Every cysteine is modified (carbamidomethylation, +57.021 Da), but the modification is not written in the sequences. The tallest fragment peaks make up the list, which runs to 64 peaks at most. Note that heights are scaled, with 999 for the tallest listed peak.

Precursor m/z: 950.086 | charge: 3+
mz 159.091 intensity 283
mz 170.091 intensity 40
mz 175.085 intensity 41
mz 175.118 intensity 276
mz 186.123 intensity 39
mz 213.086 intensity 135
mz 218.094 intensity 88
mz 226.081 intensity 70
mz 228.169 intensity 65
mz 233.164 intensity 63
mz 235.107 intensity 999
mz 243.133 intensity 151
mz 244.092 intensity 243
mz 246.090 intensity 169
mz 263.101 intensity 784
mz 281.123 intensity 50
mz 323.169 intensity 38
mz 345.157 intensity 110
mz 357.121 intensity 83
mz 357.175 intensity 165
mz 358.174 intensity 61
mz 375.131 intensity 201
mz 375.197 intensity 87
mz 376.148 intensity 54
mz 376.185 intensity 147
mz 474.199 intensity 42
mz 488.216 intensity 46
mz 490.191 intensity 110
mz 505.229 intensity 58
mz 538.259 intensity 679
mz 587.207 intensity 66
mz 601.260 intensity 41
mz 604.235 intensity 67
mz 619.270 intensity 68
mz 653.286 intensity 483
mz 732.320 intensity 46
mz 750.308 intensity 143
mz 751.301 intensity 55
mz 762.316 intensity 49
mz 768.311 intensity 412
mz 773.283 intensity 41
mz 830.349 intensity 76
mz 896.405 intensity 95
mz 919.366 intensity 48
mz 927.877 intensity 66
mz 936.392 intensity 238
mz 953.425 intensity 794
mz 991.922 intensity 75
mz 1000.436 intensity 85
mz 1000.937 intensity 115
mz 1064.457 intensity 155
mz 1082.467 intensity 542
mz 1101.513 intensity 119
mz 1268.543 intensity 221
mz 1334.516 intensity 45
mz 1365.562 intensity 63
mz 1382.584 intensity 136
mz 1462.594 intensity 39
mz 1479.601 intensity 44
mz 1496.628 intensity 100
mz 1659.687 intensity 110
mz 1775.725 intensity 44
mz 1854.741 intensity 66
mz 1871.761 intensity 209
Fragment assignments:
- Imm-W, 159.09
- y1, 175.12
- internal-GK, 186.12
- internal-PD, 213.09
- internal-NM-CO, 218.09
- internal-EN-H2O, 226.08
- internal-VK, 228.17
- a2, 235.11
- internal-IE, 243.13
- internal-EN, 244.09
- internal-NM, 246.09
- b2, 263.10
- internal-NMV, 345.16
- internal-ENM-H2O, 357.12
- internal-IEN, 357.18
- b3-H2O, 358.17
- internal-ENM, 375.13
- y3, 375.20
- y6-NH3++, 376.15
- b3, 376.19
- internal-ENMV, 474.20
- internal-IENM, 488.22
- internal-PDYN, 490.19
- b4, 505.23
- y4, 538.26
- b5-H2O, 601.26
- internal-PDYNN, 604.24
- b5, 619.27
- y5, 653.29
- b6, 750.31
- y6, 768.31
- y13++, 830.35
- y7, 896.41
- y15-NH3++, 927.88
- y15++, 936.39
- y8, 953.43
- y16-NH3++, 991.92
- y16++, 1000.44
- y16++ M+1, 1000.94
- y9-H2O, 1064.46
- y9, 1082.47
- y10, 1268.54
- y11-NH3, 1365.56
- y11, 1382.58
- y12-NH3, 1479.60
- y12, 1496.63
- y13, 1659.69
- y15-NH3, 1854.74
- y15, 1871.76
Match: DFIENMVKPDYNNWEGKDDYAER [99%]
Mods: none
Chemical formula: C125H178N32O43S
Theoretical neutral mass: 2847.2446 Da
Explained intensity: 92%
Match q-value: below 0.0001
From protein: Uncharacterized protein (Fjoh_0587, A5FMF0)
Protein positions: 307-329
Organism: Flavobacterium johnsoniae
Stretches of unproven order: D1-F2, P9-D10, A21-E22

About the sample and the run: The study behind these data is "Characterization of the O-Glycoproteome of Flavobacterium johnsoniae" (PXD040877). The biological material was derived from Flavobacterium johnsoniae UW101. Sample conditions: strain: UW101; material: soluble fraction; extract: SDS-PAGE gel bands, trypsin digest. Digestion enzyme: trypsin. Acquisition was done on Orbitrap Fusion Lumos.